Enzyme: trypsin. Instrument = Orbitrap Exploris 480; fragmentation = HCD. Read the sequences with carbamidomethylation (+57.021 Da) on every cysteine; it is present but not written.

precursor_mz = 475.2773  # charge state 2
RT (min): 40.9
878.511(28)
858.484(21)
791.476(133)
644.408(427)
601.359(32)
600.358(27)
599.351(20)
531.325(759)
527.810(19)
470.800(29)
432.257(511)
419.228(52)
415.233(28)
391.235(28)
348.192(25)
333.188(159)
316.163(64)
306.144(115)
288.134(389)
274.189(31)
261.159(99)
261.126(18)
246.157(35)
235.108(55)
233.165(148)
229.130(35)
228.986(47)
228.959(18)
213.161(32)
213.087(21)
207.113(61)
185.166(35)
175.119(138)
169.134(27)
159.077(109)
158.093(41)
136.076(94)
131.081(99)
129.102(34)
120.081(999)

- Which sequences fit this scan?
  ASFLVVSAR [firm]

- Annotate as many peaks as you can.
  y1 175.119; y2 246.157; y3 333.188; y4 432.257; y5 531.325; y6 644.408; y7 791.476; y8 878.511; b2 159.077; b3 306.144; b4 419.228; y1-NH3 158.093; y2-NH3 229.130; y3-NH3 316.163; y4-NH3 415.233; b3-H2O 288.134; b6-H2O 599.351; a2 131.081; a4 391.235; LV-CO internal 185.166; SF-CO internal 207.113; LV internal 213.161; FL-CO internal 233.165; SF internal 235.108; FL internal 261.159; SFL internal 348.192; imm F 120.081

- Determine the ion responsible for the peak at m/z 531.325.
  At m/z 531.325: y5, corresponding to the last 5 residues (VVSAR), charge 1+.

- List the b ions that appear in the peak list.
  b2, b3 and b4.

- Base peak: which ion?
  You are looking at imm F at m/z 120.081, which corresponds to the immonium ion of phenylalanine.